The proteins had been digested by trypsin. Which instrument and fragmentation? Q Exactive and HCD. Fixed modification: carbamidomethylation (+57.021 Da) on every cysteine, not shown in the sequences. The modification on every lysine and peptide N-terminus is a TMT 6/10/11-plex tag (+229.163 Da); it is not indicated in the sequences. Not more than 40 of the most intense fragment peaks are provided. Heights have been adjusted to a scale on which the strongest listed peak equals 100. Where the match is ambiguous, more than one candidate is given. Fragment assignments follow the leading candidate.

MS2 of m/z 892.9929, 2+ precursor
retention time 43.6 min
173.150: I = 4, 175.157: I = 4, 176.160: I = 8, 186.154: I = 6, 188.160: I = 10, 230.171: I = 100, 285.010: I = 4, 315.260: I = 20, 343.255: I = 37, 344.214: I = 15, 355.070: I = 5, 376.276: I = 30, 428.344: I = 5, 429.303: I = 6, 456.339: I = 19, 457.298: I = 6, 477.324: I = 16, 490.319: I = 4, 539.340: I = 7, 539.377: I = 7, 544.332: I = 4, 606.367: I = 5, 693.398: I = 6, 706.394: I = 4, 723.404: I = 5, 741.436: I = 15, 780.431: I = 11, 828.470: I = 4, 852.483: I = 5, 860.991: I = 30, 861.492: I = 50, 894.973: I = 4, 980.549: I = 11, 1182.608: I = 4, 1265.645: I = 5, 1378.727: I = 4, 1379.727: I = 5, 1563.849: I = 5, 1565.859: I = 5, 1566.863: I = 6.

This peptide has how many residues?
12 residues.

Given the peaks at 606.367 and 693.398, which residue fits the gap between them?
Gap 87.031: serine (S), residue mass 87.032.

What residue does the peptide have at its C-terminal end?
The residue is lysine (K).

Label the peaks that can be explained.
* 230.17 = intact tag
* 315.26 = a1
* 343.26 = b1
* 376.28 = y1
* 428.34 = a2
* 456.34 = b2
* 477.32 = y2
* 539.38 = b3-CH4SO
* 606.37 = y3
* 693.40 = y4
* 741.44 = b5-CH4SO
* 780.43 = y5
* 828.47 = b6-CH4SO
* 860.99 = p-CH4SO++
* 861.49 = p-CH4SO++ M+1
* 980.55 = y7
* 1182.61 = y9
* 1265.65 = y10-CH4SO
* 1378.73 = y11-CH4SO
* 1379.73 = y11-CH4SO M+1

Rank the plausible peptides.
1) LLM(+15.99)SDSISSETK: firm, 99%